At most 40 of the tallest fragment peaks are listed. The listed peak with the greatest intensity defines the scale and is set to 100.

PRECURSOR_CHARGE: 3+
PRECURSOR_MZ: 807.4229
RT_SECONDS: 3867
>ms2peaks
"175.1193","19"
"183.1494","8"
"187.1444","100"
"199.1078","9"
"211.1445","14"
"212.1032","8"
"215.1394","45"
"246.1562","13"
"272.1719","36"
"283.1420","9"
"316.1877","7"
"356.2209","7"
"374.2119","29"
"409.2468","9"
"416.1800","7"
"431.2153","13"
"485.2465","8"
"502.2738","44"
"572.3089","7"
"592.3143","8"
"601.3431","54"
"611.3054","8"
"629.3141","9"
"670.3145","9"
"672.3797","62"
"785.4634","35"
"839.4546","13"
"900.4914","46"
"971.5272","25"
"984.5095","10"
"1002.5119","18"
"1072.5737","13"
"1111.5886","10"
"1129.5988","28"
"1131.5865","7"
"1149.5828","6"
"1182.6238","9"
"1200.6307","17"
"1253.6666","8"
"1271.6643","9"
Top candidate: TLTDPTPLYFAAGTADLAVQQAR
How sure: almost certain
Theoretical neutral mass: 2419.2383 Da; Precursor mass error: +3.5 ppm; Share of listed intensity explained: 90%; Cleavages seen: 19 of 22; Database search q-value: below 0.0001; Protein: Heparin-binding hemagglutinin (OGH68_16720, A0ABY6I8D3); Residues: 10-32; Observed mass: 2419.247 Da
Annotated peaks:
m/z 187.1444: a2
m/z 672.3797: y6
m/z 601.3431: y5
m/z 900.4914: y8
m/z 215.1394: b2
m/z 502.2738: y4
m/z 785.4634: y7
m/z 374.2119: y3
m/z 1129.5988: y11
m/z 971.5272: y9
m/z 175.1193: y1
m/z 1002.5119: b9
m/z 1200.6307: y12
m/z 211.1445: internal-PL
m/z 431.2153: b4
m/z 246.1562: y2
m/z 1072.5737: y10
m/z 839.4546: b8
m/z 1111.5886: y11-18
m/z 984.5095: b9-18
m/z 1271.6643: y13
m/z 199.1078: internal-PT
m/z 629.3141: b6
m/z 1182.6238: y12-18
m/z 409.2468: internal-PTPL
m/z 485.2465: y4-17
m/z 183.1494: internal-PL-28
m/z 1253.6666: y13-18
m/z 611.3054: b6-18
m/z 592.3143: internal-PLYFA
m/z 316.1877: b3
m/z 572.3089: internal-PTPLY
m/z 1149.5828: b10

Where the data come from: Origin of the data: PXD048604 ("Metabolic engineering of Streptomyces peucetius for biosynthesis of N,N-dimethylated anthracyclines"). organism=Streptomyces peucetius subsp. caesius. Digestion protease: trypsin. Mass spectrometer: Q Exactive HF. Fragmentation method: HCD.